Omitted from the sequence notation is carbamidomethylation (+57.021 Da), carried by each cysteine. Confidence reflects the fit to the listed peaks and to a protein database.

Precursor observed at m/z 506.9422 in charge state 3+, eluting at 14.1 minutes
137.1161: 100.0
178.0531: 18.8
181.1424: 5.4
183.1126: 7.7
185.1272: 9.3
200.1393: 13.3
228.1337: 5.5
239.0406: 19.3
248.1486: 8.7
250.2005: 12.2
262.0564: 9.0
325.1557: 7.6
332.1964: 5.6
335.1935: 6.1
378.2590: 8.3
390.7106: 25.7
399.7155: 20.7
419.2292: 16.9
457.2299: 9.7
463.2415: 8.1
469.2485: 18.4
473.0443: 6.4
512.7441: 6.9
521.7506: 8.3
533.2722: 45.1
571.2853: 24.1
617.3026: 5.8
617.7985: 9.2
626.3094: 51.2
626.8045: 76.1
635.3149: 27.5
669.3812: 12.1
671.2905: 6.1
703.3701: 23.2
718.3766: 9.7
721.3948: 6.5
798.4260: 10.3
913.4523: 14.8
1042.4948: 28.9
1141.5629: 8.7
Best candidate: LK(+8.01)QVEDEK(+8.01)NSFR(+10.01)
Confidence: secure, 99%
Alternative assignments: none
Modified residues: a heavy SILAC label on K2, a heavy SILAC label on K8 and a heavy SILAC label on R12
Elemental formula: C46[13C]18H105N11[15N]8O22
Share of listed intensity explained: 69%
Bonds covered: 11 of 11
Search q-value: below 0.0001
Protein match: Myosin-9 (MYH9, P35579)
Taxon: Homo sapiens
Precursor neutral mass: 1517.805 Da
Order not fixed by the main ion series: none
Peaks accounted for: 626.8045 -> y10-NH3++, 626.3094 -> y10-H2O++, 533.2722 -> y4+, 1042.4948 -> y8+, 635.3149 -> y10++, 390.7106 -> y6-H2O++, 571.2853 -> y9++, 703.3701 -> y11++, 399.7155 -> y6++, 469.2485 -> y11+++, 419.2292 -> y3+, 913.4523 -> y7+, 200.1393 -> QV-CO internal, 250.2005 -> b2+, 669.3812 -> y5+, 798.4260 -> y6+, 457.2299 -> y7++, 185.1272 -> y1+, 1141.5629 -> y9+, 378.2590 -> b3+, 521.7506 -> y8++, 512.7441 -> y8-H2O++, 721.3948 -> b6+, 335.1935 -> y5++, 332.1964 -> y2+, 228.1337 -> QV internal

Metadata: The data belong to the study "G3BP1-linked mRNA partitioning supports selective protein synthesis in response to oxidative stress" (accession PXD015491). The sample material stems from Homo sapiens. The sample: strain: PC-3; material: cells; extract: streptavidin pull-down of APEX-biotinylated proteins; silac mix: light empty-vector APEX control and heavy APEX-G3BP1. The digest was prepared with trypsin. How were the spectra acquired? On Orbitrap Fusion Lumos, using HCD.